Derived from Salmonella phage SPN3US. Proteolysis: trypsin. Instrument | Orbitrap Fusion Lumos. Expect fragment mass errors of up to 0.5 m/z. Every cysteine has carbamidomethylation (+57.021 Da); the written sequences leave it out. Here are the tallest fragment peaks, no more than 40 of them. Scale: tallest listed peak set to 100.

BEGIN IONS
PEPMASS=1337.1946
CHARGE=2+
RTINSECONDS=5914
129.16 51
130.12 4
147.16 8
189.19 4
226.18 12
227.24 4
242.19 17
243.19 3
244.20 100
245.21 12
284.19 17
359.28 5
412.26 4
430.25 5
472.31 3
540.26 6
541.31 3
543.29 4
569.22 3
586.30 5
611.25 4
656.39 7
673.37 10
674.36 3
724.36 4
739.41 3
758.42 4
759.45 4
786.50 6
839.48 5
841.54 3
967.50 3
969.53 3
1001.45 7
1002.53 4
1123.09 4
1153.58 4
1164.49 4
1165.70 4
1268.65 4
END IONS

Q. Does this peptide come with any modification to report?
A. No modifications to list.

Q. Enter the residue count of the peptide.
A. Its length is 24 residues.

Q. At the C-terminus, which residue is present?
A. K, lysine.

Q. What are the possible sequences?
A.
#1 STLKPEGQQALDQLYSQLSNLDPK [confident, 99%]

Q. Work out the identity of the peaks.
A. 244.20: y2, 129.16: y1-H2O, 284.19: b3-H2O, 226.18: y2-H2O, 673.37: y6, 147.16: y1, 1001.45: y9, 786.50: y7, 430.25: b4, 586.30: y5, 359.28: y3, 1002.53: y9 iso1, 1164.49: y10, 412.26: b4-H2O, 189.19: b2, 1268.65: b12, 1153.58: b11, 674.36: y6 iso1, 472.31: y4, 569.22: y5-NH3, 969.53: b9, 841.54: b8